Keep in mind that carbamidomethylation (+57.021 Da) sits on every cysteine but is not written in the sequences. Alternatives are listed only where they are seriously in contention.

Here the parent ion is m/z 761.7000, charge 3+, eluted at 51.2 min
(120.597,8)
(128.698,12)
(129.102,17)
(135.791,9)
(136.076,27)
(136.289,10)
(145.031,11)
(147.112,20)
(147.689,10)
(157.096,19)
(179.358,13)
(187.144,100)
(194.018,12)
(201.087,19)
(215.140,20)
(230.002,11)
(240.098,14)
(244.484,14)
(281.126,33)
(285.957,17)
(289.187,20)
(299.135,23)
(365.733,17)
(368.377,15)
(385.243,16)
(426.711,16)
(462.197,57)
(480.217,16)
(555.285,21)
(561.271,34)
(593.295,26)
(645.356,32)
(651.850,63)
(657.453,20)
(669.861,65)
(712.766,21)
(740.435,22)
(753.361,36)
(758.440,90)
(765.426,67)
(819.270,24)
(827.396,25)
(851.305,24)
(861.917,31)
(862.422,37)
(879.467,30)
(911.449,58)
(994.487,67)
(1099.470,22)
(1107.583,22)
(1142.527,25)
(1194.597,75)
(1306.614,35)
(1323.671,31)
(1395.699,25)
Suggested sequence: PSNYVAEQAESIDNPLHEAAK
Match probability: 0.99
Intensity explained: 49%
From protein: Osteoclast-stimulating factor 1 (OSTF1, Q92882)
Position in protein: 62-82
Organism: Homo sapiens
Measured neutral mass: 2282.078 Da
Identified fragments:
147.112 → y1
289.187 → y3
555.285 → y5
765.426 → y7
879.467 → y8
994.487 → y9
1107.583 → y10
1194.597 → y11
1323.671 → y12
861.917 → y16^2
911.449 → y17^2
299.135 → b3
462.197 → b4
561.271 → b5
129.102 → y1-H2O
1306.614 → y12-NH3
753.361 → y14-NH3^2
281.126 → b3-H2O
157.096 → a2
201.087 → int(AE)
136.076 → immonium Y
862.422 → y16^2+i

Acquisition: Organism(s): Homo sapiens. Note that fragmentation was by HCD.